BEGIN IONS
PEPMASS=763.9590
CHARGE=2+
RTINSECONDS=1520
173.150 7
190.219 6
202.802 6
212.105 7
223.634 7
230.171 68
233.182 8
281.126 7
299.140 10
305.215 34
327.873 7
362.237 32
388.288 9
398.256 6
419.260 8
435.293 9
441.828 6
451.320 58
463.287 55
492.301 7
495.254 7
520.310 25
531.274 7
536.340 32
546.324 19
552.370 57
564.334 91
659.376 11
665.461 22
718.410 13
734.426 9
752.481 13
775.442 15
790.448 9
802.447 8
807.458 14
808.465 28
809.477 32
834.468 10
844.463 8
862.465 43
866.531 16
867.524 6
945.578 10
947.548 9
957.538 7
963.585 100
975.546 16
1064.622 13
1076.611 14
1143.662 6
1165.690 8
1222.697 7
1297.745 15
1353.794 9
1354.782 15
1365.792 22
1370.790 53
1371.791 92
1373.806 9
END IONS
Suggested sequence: (+304.21)-AGDLNSITK(+304.21) 0.95
Modified residues: a TMTpro tag on the N-terminus and a TMTpro tag on K9
Monoisotopic mass: 1525.8961 Da
Share of listed intensity explained: 28%
From protein: A-kinase anchor protein 6 (Akap6, Q2VEB4)
Location: 1437-1445
Measured neutral mass: 1525.903 Da
Labelled peaks: whole tag (305.215), y1 (451.320), a3 (520.310), y2 (552.370), y3 (665.461), y4 (752.481), b5 (775.442), a6 (834.468), b6-H2O (844.463), b6 (862.465), y5 (866.531), a7 (947.548), b7-H2O (957.538), b7 (975.546), b8 (1076.611)

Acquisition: Species: Mus musculus. The sample: material: medial prefrontal cortex. Protease for the digest: trypsin. The spectra were recorded on Orbitrap Fusion Lumos.